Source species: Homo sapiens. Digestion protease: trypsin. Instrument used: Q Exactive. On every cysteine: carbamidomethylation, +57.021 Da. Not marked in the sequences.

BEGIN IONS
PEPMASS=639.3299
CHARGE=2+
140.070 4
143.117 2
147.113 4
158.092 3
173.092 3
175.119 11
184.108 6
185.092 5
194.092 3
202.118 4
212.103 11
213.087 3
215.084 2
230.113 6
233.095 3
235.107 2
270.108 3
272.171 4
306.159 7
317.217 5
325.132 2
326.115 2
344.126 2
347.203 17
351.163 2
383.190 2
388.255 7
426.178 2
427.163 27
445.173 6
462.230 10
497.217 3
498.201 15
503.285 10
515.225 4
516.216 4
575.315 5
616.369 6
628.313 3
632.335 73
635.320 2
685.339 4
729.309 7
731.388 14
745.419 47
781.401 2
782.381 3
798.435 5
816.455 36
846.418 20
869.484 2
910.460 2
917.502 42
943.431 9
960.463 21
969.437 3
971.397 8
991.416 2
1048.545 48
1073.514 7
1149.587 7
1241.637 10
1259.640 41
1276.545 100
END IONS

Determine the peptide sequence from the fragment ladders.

Precursor (2+) at m/z 639.3299: neutral mass 1276.645 Da.

For the y series, read from the C-terminus and start from water plus a proton (19.018):
y1 175.119: +156.101 = R
y3 347.203: +172.084 = a mass that would fit A + T
y4 462.230: +115.027 = D
y5 575.315: +113.085 = L/I
y6 632.335: +57.020 = G
y7 745.419: +113.084 = L/I
y8 816.455: +71.036 = A
y9 917.502: +101.047 = T
y10 1048.545: +131.043 = M
y11 1149.587: +101.042 = T
Mass difference, last y ion to MH+: 128.07 = Q

The steps fix QTMTALGLD[172.084]R, where a mass stands for residues that they leave open. Each L may be isoleucine.

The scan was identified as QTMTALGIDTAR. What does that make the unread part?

172.084 = TA (calculated 172.085)
The whole peptide comes to 1276.645 Da, against 1276.645 measured.

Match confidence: 0.99
Identified fragments: 158.092 [y1-NH3], 173.092 [internal TA], 175.119 [y1], 202.118 [a2], 212.103 [b2-H2O], 213.087 [b2-NH3], 215.084 [internal TM-H2O], 230.113 [b2], 233.095 [internal TM], 344.126 [b3-NH3], 347.203 [y3], 445.173 [b4-NH3], 462.230 [y4], 515.225 [b5-H2O], 516.216 [b5-NH3], 575.315 [y5], 628.313 [b6-H2O], 632.335 [y6], 685.339 [b7-H2O], 745.419 [y7], 816.455 [y8], 917.502 [y9], 1048.545 [y10], 1149.587 [y11]